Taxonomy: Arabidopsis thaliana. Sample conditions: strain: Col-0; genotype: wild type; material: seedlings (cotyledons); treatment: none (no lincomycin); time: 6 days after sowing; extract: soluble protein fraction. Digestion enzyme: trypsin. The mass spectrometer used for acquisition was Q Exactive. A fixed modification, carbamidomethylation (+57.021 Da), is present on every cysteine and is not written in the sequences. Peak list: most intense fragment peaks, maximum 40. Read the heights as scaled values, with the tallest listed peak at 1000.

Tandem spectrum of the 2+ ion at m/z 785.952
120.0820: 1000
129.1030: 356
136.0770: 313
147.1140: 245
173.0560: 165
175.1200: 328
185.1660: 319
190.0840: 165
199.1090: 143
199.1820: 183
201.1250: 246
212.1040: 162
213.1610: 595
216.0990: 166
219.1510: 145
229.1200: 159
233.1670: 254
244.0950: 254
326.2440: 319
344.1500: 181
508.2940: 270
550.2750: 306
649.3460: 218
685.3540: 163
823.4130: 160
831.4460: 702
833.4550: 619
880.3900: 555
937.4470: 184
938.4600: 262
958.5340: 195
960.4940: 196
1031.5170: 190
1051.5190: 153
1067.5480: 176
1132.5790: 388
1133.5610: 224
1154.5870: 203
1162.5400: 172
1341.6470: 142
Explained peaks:
  147.1140 y1
  550.2750 y5
  831.4460 y8
  960.4940 y9
  1031.5170 y10
  1132.5790 y11
  213.1610 b2
  326.2440 b3
  129.1030 y1-H2O
  185.1660 a2
Rank 1: VILITAEPAIGSCVK
Est. probability: 0.99
Close rivals: none found
PTMs: only the fixed ones
Chemical formula: C70H123N17O21S
Calculated monoisotopic mass: 1569.8800 Da
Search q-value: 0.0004
Neutral mass: 1569.889 Da
Order taken from the database: V1-I2, P8-I10, G11-V14